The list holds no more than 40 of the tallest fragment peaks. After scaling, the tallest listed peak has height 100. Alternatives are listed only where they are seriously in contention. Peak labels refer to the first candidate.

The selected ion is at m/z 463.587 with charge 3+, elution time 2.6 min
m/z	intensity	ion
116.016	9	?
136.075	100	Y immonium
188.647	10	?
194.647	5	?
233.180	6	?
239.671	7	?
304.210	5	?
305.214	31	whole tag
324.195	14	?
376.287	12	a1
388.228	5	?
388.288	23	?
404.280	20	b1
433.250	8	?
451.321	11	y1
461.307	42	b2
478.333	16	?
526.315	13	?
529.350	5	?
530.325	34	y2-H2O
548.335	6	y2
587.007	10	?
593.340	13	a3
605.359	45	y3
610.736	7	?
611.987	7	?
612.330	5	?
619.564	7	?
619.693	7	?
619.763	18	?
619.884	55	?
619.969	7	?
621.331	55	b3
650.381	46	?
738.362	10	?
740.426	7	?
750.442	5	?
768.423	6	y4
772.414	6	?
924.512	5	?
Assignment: (tmtpro)-VGC(cam)YGD(-h2o)K(tmtpro)
Assignment confidence: fairly high
Mods: a TMTpro tag on the N-terminus, carbamidomethylation on C3, dehydration on D6 and a TMTpro tag on K7
Explained intensity: 53%
Cleavages seen: 6 of 6
Source protein: Versican core protein (VCAN, P13611)
Position in protein: 215-221
Order taken from the database: none

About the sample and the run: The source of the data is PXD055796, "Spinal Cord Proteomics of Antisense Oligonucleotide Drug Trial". In terms of species, the sample is from Homo sapiens. Experimental condition: run type: fraction series; material: spinal cord tissue; extract: high-pH reversed-phase peptide fraction; fraction: 87. The digest was prepared with trypsin. Peptides were fragmented with HCD and the spectra were recorded on Orbitrap Astral.